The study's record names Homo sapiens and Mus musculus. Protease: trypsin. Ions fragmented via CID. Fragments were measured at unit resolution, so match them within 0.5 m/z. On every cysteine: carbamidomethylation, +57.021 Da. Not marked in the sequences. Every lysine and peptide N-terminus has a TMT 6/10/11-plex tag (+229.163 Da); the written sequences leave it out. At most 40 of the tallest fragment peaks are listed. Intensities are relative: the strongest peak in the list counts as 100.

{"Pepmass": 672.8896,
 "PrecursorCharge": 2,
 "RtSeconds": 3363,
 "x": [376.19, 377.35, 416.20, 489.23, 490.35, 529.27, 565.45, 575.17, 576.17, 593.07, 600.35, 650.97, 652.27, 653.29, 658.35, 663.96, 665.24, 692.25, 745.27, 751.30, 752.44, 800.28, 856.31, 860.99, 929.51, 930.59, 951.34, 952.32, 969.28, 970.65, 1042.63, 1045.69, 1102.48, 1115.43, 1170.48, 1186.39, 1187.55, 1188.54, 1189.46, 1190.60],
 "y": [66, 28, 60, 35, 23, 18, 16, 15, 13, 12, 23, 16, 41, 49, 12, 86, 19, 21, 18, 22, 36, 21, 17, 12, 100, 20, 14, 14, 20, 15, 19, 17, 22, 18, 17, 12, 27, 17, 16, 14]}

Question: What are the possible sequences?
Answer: GELASLELQR, confident

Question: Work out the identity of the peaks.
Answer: 658.35 y5 | 745.27 y6 | 929.51 y8 | 529.27 b3 | 600.35 b4 | 1042.63 b8 | 1170.48 b9 | 416.20 y3 or b2 | 663.96 precursor-H2O++ | 930.59 y8 13C

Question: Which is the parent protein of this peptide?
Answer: Rootletin (Crocc, Q8CJ40, Mus musculus), residues 1789 to 1798.

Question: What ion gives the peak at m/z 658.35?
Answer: It is y5 at m/z 658.35: the last 5 residues (LELQR), charge 1+.

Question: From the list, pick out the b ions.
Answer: b3, b4, b8 and b9.